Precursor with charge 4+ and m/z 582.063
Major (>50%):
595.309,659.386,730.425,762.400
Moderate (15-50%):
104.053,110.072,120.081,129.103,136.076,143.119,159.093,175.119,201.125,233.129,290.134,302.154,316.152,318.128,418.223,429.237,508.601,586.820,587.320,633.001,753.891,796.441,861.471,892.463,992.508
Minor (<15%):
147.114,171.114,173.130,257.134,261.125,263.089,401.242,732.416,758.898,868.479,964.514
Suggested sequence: LSDLLPYPMIVREEGSGHRR
Conf.: fairly high, 90%
Mods: none
Monoisotopic mass: 2324.2059 Da
Explained intensity: 49%
Backbone bonds with an ion: 6 of 19
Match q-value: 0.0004
Protein match: Transcription regulator HTH, LysR (DEACI_1906, A0A8S0WFQ0)
Observed mass: 2324.223 Da
Stretches of unproven order: L1-S2, P6-Y7, P8-R19
Explained peaks:
imm. M 104.053
imm. H 110.072
imm. Y 136.076
a2 173.130
y1 175.119
b2 201.125
internal PY-CO 233.129
internal PY 261.125
b3 316.152
a4 401.242
b4 429.237
y13(3+) 508.601
y15(3+) 595.309
y16(3+) 633.001
y13-NH3(2+) 753.891
y13(2+) 762.400
y15(2+) 892.463
Another precursor seems to contribute: GIMMAGGGSLLR [z=2] - b2 171.114, b3 302.154, y7 659.386, y8 730.425, y9 861.471, y10 992.508

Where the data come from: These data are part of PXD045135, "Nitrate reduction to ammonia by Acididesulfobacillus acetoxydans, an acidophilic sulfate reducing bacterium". The material is from Acididesulfobacillus acetoxydans. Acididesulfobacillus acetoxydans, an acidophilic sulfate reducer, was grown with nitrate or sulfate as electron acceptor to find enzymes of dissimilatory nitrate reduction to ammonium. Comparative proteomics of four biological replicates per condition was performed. Sample details: strain: DSM 29876; material: cells; medium: anoxic basal medium with glycerol and yeast extract; time: mid-exponential phase; treatment: nitrate as electron acceptor (20 mM nitrate). Cleaved with trypsin. The fragmentation method was HCD, and the measurements were made on Orbitrap Exploris 480.